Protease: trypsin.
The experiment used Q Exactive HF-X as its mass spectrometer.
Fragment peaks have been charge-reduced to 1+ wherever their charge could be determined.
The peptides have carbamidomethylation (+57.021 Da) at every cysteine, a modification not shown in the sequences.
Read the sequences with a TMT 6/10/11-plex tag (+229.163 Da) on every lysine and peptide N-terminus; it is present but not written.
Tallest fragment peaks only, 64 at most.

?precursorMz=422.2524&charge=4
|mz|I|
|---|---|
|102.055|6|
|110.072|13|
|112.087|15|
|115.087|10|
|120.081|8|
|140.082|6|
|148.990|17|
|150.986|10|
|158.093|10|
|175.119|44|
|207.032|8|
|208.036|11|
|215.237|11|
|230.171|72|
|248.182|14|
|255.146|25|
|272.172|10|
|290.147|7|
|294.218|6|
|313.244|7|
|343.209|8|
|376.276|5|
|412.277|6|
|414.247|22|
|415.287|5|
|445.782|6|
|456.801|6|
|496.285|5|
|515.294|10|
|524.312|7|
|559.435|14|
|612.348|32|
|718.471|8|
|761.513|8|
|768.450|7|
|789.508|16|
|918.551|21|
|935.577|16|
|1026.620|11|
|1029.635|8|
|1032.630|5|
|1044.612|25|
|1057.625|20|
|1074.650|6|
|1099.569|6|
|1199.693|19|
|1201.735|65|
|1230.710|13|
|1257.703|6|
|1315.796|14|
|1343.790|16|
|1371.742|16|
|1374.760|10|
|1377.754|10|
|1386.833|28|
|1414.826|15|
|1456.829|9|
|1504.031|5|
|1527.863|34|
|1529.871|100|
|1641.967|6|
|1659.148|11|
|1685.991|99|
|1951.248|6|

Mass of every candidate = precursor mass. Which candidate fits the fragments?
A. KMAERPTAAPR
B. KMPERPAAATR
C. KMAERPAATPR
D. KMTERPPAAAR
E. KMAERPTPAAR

(A)
Totals of matched b and y ions: 15 for A, 4 for B, 12 for C, 5 for D and 11 for E.

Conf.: 99%
Matched peaks: p at 1685.991 | tag ion at 230.171 | y1 at 175.119 | y6 at 612.348 | a9 at 1386.833 | y2-NH3 at 255.146 | y4 at 414.247 | b4 at 918.551 | b5-NH3 at 1057.625 | b3 at 789.508 | b8 at 1343.790 | b9 at 1414.826 | imm R-NH3 at 112.087 | a8 at 1315.796 | a1 at 559.435 | y5 at 515.294 | y2 at 272.172 | y1-NH3 at 158.093 | a3 at 761.513 | y3 at 343.209 | b2 at 718.471 | y7 at 768.450 | imm E at 102.055 | y10 at 1099.569 | b5 at 1074.650 | b1++ at 294.218